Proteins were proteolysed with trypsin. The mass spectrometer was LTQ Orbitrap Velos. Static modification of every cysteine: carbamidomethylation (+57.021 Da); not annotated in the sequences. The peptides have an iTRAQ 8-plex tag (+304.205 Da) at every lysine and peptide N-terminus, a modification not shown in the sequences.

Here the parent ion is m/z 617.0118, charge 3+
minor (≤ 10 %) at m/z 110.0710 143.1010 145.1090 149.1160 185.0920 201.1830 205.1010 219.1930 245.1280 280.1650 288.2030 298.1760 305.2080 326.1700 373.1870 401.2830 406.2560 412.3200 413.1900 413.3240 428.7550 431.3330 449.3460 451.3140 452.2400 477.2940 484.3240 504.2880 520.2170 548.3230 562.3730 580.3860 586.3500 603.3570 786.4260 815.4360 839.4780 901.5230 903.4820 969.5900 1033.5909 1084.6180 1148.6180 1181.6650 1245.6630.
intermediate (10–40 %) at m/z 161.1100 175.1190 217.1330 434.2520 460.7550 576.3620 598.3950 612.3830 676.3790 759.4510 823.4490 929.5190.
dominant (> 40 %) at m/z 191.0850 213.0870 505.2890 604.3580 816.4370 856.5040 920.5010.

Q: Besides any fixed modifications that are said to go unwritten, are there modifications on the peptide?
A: Modified: yes (oxidation on M10).

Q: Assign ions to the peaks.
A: 175.1190 (y1 +R), 288.2030 (y2 +L), 401.2830 (y3 +L), 548.3230 (y4 +M[Oxidation]), 676.3790 (y5 +Q), 823.4490 (y6 +F), 920.5010 (y7 +P), 460.7550 (y7++), 1033.5909 (y8 +I), 1148.6180 (y9 +D), 1245.6630 (y10 +P), 434.2520 (b1 +E), 505.2890 (b2 +A), 604.3580 (b3 +V), 816.4370 (b5 +PD), 929.5190 (b6 +I), 484.3240 (y4-CH4SO), 612.3830 (y5-CH4SO), 759.4510 (y6-CH4SO), 856.5040 (y7-CH4SO), 903.4820 (y7-NH3), 428.7550 (y7-CH4SO++), 452.2400 (y7-NH3++), 969.5900 (y8-CH4SO), 1084.6180 (y9-CH4SO), 1181.6650 (y10-CH4SO), 586.3500 (b3-H2O), 406.2560 (a1), 477.2940 (a2), 576.3620 (a3), 901.5230 (a6), 185.0920 (int PD-CO), 213.0870 (int PD), 217.1330 (int PF-CO), 245.1280 (int PF), 326.1700 (int PDI), 373.1870 (int PFQ)

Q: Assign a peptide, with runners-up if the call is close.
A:
  EAVPDIPFQM[Oxidation]LLR, 99%

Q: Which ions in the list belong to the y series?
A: y1, y2, y3, y4, y5, y6, y7, y8, y9 and y10.

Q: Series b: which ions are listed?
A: b1, b2, b3, b5 and b6.